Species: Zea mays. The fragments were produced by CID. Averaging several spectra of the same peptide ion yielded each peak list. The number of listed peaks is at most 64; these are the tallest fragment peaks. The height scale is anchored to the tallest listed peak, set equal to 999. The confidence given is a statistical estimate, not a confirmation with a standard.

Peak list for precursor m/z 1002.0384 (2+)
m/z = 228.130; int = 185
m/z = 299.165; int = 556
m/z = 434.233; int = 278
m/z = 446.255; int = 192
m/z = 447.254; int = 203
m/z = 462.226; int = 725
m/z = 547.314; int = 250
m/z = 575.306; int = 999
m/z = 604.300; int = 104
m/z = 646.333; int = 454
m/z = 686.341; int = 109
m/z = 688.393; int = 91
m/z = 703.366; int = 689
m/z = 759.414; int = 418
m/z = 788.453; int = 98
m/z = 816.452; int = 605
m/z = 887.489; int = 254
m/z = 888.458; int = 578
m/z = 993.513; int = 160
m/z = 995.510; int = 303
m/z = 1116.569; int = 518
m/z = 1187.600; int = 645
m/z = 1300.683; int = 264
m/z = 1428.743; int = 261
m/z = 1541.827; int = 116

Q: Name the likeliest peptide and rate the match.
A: VQAYIQLADLELAEADIK (99%)

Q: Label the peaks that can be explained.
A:
446.26  y4
646.33  y6
759.41  y7
888.46  y8
1116.57  y10
1187.60  y11
1300.68  y12
1541.83  y14
228.13  b2
299.17  b3
462.23  b4
575.31  b5
703.37  b6
816.45  b7
887.49  b8
1428.74  b13
686.34  b6-NH3
434.23  a4
547.31  a5
788.45  a7
993.51  prec-NH3 2+

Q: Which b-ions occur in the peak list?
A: b2, b3, b4, b5, b6, b7, b8 and b13.

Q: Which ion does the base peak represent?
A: Peak m/z 575.306 -> b5: the first 5 residues (VQAYI), charge 1+.

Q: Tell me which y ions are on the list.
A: y4, y6, y7, y8, y10, y11, y12 and y14.